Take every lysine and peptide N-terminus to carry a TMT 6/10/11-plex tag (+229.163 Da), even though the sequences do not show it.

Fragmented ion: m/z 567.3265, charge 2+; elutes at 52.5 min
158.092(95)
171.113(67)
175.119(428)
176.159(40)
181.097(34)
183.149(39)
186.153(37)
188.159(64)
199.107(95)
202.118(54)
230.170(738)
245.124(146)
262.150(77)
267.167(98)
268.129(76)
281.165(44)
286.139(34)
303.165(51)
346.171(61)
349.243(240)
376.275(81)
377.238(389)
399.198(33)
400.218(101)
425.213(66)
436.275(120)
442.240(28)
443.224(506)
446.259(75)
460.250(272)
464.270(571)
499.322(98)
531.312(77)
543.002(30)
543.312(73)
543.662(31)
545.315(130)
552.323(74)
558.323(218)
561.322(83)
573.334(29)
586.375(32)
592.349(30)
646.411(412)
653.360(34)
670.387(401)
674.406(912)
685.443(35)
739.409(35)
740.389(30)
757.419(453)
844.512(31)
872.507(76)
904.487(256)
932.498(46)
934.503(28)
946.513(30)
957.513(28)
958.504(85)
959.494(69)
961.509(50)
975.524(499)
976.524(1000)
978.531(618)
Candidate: FSPIPTSR
Probability correct: 99%
Bond coverage: 6 of 7 | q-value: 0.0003 | Observed mass: 1132.638 Da | Order not shown by the fragments: P5-T6
Annotation: b4 674.41, cleaved tag 230.17, b2 464.27, y4-NH3 443.22, y7 757.42, y1 175.12, a4 646.41, y6 670.39, b1 377.24, y4 460.25, a1 349.24, parent-H2O 2+ 558.32, y2-NH3 245.12, a2 436.28, y1-NH3 158.09, int PT 199.11, b3 561.32, y2 262.15, b6 872.51, int PTS-H2O 268.13, b2-H2O 446.26, b3-H2O 543.31, int PT-CO 171.11, y3-NH3 346.17, y7-H2O 739.41, int PT-H2O 181.10, y6-NH3 653.36, int PTS 286.14, a6 844.51, y7-NH3 740.39, y5 573.33, y4-H2O 442.24

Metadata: Origin (species): Drosophila melanogaster. Recorded for this sample: run type: fraction series; strain: w1118; material: thorax (skeletal muscle), male; mixed conditions: age 1 week and 8 weeks; fraction: 4. Proteins were subjected to digestion with trypsin. Measured on Orbitrap Fusion (HCD).